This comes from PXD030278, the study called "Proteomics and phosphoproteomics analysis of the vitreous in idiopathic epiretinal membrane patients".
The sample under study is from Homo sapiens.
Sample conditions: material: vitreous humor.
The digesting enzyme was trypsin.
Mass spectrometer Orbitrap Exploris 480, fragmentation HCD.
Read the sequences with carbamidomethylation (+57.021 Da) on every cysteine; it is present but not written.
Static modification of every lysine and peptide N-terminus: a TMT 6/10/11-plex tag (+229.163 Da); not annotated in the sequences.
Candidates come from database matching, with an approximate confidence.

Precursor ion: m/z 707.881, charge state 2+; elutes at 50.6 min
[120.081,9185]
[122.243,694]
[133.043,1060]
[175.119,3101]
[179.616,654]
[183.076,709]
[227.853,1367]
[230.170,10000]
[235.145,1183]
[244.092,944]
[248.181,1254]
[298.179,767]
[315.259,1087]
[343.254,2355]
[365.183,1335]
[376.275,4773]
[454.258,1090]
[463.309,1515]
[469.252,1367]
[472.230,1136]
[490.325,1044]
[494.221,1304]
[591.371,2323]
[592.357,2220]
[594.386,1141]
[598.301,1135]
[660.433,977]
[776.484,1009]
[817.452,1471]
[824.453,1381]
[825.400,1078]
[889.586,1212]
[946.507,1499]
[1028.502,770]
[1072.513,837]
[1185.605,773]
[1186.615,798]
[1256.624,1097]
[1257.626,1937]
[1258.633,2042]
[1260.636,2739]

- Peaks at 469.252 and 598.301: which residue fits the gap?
  Taking the difference yields 129.049, in agreement with glutamate (E), residue mass 129.043.

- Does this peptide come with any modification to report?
  Modifications to report: none.

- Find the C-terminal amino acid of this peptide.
  Arginine, written R.

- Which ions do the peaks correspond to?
  230.170 -> intact tag; 120.081 -> imm. F; 175.119 -> y1; 343.254 -> b1; 591.371 -> b3; 946.507 -> b6; 817.452 -> b5; 469.252 -> y3; 598.301 -> y4; 315.259 -> a1; 490.325 -> b2; 1072.513 -> y8

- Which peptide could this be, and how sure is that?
  LFTPEEFFR (0.99)

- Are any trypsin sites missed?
  There are none.